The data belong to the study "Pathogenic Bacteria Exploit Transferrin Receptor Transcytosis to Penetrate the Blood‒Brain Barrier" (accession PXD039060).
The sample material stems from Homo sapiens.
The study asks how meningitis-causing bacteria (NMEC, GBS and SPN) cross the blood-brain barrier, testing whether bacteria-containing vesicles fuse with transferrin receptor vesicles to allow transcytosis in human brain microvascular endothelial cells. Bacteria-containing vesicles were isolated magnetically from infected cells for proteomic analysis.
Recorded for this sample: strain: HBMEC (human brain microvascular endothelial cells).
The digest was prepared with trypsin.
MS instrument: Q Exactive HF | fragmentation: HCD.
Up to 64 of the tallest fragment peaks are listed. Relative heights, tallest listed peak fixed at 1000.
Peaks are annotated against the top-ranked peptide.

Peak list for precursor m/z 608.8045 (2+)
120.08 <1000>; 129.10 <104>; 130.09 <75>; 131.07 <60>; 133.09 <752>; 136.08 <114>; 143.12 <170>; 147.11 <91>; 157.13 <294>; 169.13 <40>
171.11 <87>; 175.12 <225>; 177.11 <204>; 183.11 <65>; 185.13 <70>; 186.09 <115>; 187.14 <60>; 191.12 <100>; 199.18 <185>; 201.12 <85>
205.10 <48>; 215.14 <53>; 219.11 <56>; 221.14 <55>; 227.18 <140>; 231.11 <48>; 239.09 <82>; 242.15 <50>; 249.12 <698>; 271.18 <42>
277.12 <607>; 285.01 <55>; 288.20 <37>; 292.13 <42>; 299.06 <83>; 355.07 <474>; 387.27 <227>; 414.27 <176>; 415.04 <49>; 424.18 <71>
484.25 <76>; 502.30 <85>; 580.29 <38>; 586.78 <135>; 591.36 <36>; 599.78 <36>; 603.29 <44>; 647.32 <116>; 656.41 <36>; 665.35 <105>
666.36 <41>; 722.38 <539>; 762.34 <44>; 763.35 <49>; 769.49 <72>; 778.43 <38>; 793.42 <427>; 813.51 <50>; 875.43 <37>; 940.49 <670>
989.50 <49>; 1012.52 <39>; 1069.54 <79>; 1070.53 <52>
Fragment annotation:
y1 +R: 175.12
y2 +L: 288.20
y3 +V: 387.27
y4 +D: 502.30
y6 +GY: 722.38
y7 +A: 793.42
y8 +F: 940.49
y9 +E: 1069.54
b2 +FE: 277.12
b3 +F: 424.18
y2-17: 271.18
a2: 249.12
internal FA-28: 191.12
internal FA: 219.11
internal AGY: 292.13
F immonium: 120.08
Y immonium: 136.08
Top candidate: FEFAGYDVLR (99%)
Elemental formula: C58H81N13O16; Calculated monoisotopic mass: 1215.5924 Da; Precursor error: +1.7 ppm; Intensity explained: 51%; Backbone bonds with an ion: 8 of 9; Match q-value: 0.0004; From protein: Arginine--tRNA ligase, cytoplasmic (RARS1, P54136); Location: 225-234; Neutral mass: 1215.594 Da; Specificity: one end was not made by the enzyme; Stretches of unproven order: G5-Y6